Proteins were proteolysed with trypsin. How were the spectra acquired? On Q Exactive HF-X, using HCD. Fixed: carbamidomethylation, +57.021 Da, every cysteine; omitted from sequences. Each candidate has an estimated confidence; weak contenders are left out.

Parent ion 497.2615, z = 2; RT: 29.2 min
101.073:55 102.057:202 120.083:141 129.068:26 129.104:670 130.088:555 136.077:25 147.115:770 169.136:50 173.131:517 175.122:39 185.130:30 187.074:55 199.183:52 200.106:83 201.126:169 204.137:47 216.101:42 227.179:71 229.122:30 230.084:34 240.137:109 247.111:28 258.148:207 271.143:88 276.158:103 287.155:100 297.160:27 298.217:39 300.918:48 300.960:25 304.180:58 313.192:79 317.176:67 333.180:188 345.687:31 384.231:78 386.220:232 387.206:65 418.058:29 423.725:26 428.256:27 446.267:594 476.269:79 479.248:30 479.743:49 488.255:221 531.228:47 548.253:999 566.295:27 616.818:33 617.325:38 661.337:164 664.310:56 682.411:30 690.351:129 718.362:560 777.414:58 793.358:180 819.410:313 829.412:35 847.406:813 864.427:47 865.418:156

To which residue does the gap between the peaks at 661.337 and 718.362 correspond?
The separation is 57.025, consistent with glycine (G) at residue mass 57.021.

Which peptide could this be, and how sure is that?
{"FREDLGEK": 0.99}

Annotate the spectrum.
548.253 (b4) | 847.406 (b7) | 147.115 (y1) | 129.104 (y1-H2O) | 446.267 (y4) | 718.362 (b6) | 130.088 (y1-NH3) | 819.410 (a7) | 488.255 (p-H2O²⁺) | 258.148 (y2-H2O) | 102.057 (E immonium) | 333.180 (y3) | 201.126 (int. DL-CO) | 661.337 (b5) | 120.083 (F immonium) | 276.158 (y2) | 287.155 (b2-NH3) | 304.180 (b2) | 187.074 (int. GE) | 531.228 (b4-NH3) | 829.412 (y7-NH3) | 229.122 (int. DL) | 428.256 (y4-H2O) | 423.725 (y7²⁺)

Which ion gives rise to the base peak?
That peak, m/z 548.253, is b4: the first 4 residues (FRED), charge 1+.